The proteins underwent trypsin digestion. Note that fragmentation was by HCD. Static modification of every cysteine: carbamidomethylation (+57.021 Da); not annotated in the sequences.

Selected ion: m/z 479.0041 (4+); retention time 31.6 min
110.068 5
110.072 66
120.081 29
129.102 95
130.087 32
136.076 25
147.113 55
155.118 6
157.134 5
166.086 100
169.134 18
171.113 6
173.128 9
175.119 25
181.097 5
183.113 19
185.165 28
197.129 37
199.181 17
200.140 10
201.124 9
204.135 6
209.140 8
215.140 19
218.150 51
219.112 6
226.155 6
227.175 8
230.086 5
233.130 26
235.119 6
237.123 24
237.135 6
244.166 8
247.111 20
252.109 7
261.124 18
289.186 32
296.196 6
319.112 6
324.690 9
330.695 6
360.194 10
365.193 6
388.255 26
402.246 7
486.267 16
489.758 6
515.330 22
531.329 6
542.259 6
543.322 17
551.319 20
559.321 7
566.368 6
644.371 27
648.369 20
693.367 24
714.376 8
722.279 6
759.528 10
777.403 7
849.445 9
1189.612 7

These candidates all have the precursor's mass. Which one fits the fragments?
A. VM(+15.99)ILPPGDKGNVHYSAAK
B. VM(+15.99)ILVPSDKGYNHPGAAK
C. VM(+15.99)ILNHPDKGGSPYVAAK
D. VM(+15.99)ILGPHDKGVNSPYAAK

(C)
The b and y ions that match come to 7 for A, 6 for B, 12 for C and 7 for D.

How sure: near certain
Peak assignments: 147.11: y_1, 218.15: y_2, 289.19: y_3, 388.26: y_4, 551.32: y_5, 648.37: y_6, 324.69: y_6 2+, 849.45: y_9, 1189.61: y_12, 777.40: y_15 2+, 247.11: b_2, 360.19: b_3, 129.10: y_1-H2O, 130.09: y_1-NH3, 200.14: y_2-H2O, 201.12: y_2-NH3, 183.11: b_2-CH4SO, 296.20: b_3-CH4SO, 219.11: a_2, 365.19: LNH internal, 542.26: PDKGGS internal, 110.07: immonium H, 136.08: immonium Y